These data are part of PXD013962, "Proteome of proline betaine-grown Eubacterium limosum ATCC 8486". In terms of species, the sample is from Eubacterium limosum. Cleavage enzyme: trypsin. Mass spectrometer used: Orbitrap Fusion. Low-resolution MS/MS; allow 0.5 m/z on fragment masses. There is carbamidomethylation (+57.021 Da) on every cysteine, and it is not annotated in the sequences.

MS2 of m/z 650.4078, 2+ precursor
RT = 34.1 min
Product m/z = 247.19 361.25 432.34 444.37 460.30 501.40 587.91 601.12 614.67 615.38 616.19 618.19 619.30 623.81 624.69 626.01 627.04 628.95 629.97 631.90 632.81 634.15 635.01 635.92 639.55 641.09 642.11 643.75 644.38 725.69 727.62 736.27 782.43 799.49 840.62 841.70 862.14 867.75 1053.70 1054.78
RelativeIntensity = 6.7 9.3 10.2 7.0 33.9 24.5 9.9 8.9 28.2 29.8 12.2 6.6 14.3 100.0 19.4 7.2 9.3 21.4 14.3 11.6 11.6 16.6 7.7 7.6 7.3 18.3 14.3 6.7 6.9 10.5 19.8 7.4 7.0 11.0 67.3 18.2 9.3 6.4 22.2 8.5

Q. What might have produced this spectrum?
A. VM[Oxidation]NVILLGAIIK
Conf.: very high

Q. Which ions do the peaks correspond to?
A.
247.19	b2
361.25	b3
432.34	a4
444.37	y4
460.30	b4
501.40	y5
601.12	y11 2+
727.62	y7
782.43	b7-NH3
799.49	b7
840.62	y8
841.70	y8 isotope
1053.70	y10
1054.78	y10 isotope

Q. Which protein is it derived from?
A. Indolepyruvate oxidoreductase subunit beta (B2M23_17050, A0AAC9W4G2), residues 143 to 154; the same sequence is also encoded elsewhere (other genes: 1).

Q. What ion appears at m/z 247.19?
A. m/z 247.19, ion b2, the first 2 residues (VM), charge 1+.